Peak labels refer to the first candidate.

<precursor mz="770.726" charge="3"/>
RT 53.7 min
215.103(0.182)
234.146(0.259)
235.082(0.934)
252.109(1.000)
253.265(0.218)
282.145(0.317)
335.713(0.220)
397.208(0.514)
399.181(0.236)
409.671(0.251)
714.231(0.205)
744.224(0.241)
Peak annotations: 234.146 = y2, 397.208 = y3, 252.109 = b2, 399.181 = b3, 235.082 = b2-17, 215.103 = int VD
Potential peptides:
* NHFSLTLNTNHGHILVDYSK (0.60)
* something else (0.40)

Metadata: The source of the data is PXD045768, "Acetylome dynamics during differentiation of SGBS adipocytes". Sample species: Homo sapiens. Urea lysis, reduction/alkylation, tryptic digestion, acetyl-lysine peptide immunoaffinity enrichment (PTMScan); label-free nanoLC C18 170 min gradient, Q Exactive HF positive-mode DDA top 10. Digestion protease: trypsin. Instrument of acquisition: Q Exactive HF.